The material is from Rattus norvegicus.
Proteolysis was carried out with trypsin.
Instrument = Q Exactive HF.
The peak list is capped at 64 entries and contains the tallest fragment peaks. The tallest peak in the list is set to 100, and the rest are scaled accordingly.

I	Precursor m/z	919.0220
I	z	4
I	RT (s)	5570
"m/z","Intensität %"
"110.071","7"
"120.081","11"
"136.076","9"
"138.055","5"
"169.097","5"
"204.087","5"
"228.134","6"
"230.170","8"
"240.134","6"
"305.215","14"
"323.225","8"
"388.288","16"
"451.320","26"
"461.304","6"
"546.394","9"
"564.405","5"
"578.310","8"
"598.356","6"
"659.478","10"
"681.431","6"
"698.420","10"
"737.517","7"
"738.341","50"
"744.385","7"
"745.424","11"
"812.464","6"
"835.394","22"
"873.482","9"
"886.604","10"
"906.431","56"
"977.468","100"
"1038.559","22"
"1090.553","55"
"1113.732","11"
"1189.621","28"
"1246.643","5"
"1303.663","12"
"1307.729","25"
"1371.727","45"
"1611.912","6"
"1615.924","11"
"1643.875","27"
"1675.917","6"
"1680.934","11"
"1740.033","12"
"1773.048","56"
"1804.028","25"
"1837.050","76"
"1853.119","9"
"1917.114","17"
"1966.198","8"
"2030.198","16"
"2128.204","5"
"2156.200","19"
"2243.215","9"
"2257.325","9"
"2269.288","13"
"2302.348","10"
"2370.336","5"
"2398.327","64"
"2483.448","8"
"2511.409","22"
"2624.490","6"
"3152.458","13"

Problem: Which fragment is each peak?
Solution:
120.081	imm. F
169.097	int PA
228.134	int IN
240.134	int PAA
305.215	intact tag
451.320	y1
546.394	int LK(+304.21)
578.310	b3
598.356	y2
659.478	int LLK(+304.21)
681.431	y3-CH4SO
738.341	b4
745.424	y3
835.394	b5
873.482	y4
906.431	b6
977.468	b7
1090.553	b8
1189.621	b9
1246.643	b10
1303.663	b11
1307.729	y9-CH4SO
1371.727	y9
1643.875	b14
1740.033	y10-CH4SO
1804.028	y10
1853.119	y11-CH4SO
1917.114	y11
1966.198	y12-CH4SO
2030.198	y12
2257.325	y14
2302.348	b17

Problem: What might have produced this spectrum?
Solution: (+304.21)-SGEC(+57.02)PAAIVGGINLLLK(+304.21)PNTSVQFM(+15.99)K(+304.21) (almost certain, 99%)

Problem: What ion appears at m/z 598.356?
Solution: The ion at m/z 598.356 is y2, corresponding to the last 2 residues (MK), charge 1+.

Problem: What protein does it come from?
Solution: Fatty acid synthase (Fasn, P12785), residues 177 to 202.

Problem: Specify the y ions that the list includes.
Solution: y1, y2, y3, y4, y9, y10, y11, y12 and y14.

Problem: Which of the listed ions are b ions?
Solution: b3, b4, b5, b6, b7, b8, b9, b10, b11, b14 and b17.